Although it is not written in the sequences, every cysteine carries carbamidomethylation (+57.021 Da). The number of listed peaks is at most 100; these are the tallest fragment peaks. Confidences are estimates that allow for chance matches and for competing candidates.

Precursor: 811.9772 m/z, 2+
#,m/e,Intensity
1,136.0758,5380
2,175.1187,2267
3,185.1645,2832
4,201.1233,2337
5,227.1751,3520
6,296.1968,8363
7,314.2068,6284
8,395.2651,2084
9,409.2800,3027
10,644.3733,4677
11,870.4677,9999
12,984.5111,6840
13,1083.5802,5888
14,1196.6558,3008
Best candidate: LSILLVNPEGPTLTR
Est. probability: 0.99
Not ruled out: none
Calculated mass: 1621.9403 Da
Intensity explained: 85%
Bonds covered: 8 of 14
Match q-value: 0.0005
Protein: Fatty acid synthase (Fasn, P12785)
Specificity: one end was not made by the enzyme
Residues whose order the peaks leave open: L1-S2, P8-E9, G10-T14
Explained peaks:
y8	870.47
b3-H2O	296.20
y9	984.51
b3	314.21
y10	1083.58
y6	644.37
int(IL)	227.18
b4-H2O	409.28
y11	1196.66
b2	201.12
y1	175.12

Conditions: Origin (species): Rattus norvegicus. Experimental condition: method: nanoLC-MS/MS, data-dependent acquisition, label-free. Digestion: trypsin.